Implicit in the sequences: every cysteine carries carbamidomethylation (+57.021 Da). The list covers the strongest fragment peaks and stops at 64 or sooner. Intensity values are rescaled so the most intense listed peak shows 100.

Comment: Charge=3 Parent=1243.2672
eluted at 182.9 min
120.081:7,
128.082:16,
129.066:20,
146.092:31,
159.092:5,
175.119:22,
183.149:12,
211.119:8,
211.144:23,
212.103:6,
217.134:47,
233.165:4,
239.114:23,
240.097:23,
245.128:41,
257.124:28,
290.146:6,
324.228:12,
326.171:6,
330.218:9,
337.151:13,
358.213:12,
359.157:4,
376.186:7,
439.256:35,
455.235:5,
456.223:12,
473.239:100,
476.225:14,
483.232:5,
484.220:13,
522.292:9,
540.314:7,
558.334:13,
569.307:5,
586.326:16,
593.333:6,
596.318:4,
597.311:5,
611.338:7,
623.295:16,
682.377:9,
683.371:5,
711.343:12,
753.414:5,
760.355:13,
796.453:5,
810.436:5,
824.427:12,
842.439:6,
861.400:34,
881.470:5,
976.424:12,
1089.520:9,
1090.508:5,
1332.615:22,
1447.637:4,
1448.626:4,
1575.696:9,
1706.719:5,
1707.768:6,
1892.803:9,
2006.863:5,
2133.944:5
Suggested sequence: QQPFIDIPLIDTAAAGALGEMGADGWIDTHFWDR (0.90)
Modifications: none
Share of listed intensity explained: 61%
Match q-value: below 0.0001
Protein match: Conjugal transfer protein (pilX10, B1VJ55)
Residues: 280-313
Measured neutral mass: 3726.780 Da
What each peak is: int PFID at 473.239; int IDIP at 439.256; y6+ at 861.400; b2+ at 257.124; b2-H2O+ at 239.114; b2-NH3+ at 240.097; y10+ at 1332.615; y1+ at 175.119; y4+ at 623.295; int PFIDI at 586.326; y3+ at 476.225; b3-NH3+ at 337.151; b4-NH3+ at 484.220; y5+ at 760.355; int PFI at 358.213; int IPL at 324.228; y7+ at 976.424; b6-H2O+ at 711.343; b7-H2O+ at 824.427; y8+ at 1089.520; y16+ at 1892.803; y13+ at 1575.696; F immonium at 120.081; int PLIDTA at 611.338; int FID at 376.186; int DIP at 326.171; b7+ at 842.439; y2+ at 290.146; b4-H2O+ at 483.232; y19+ at 2133.944; W immonium at 159.092; int DTAA at 359.157; b5-H2O+ at 596.318; y11+ at 1447.637

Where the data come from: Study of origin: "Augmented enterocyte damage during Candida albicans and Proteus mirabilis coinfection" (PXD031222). The study covers Candida albicans and Proteus mirabilis HI4320. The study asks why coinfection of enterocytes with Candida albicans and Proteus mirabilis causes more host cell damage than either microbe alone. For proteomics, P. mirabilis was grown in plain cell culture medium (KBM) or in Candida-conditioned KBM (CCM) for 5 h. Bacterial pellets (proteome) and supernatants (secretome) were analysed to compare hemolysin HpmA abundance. The sample: strain: HI4320; medium: KBM cell culture medium; treatment: none (unconditioned medium); time: 5 h. Protein digestion was performed with trypsin. Instrument = Q Exactive HF.